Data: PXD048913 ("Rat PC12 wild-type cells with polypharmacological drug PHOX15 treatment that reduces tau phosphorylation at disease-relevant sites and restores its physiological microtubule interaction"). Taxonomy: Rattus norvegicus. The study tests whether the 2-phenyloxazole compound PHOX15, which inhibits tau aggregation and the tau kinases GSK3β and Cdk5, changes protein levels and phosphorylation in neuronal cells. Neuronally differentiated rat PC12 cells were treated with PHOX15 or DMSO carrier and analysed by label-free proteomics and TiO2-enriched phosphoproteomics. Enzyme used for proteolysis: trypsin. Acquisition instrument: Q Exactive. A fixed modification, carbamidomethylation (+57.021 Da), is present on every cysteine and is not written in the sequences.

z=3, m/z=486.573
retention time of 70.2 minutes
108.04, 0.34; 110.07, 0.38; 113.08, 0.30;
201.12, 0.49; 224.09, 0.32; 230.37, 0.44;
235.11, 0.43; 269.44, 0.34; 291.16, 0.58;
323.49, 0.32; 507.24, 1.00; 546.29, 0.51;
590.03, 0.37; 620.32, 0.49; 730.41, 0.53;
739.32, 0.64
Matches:
1. DLNHVCVISESGK, highly likely, 90%
Mods: only the fixed ones
Calculated mass: 1456.6980 Da
Intensity explained: 48%
Bond coverage: 4 of 12
Peak annotations:
y5	507.24
b6	739.32
y3	291.16
y6	620.32
a2	201.12
Imm-H	110.07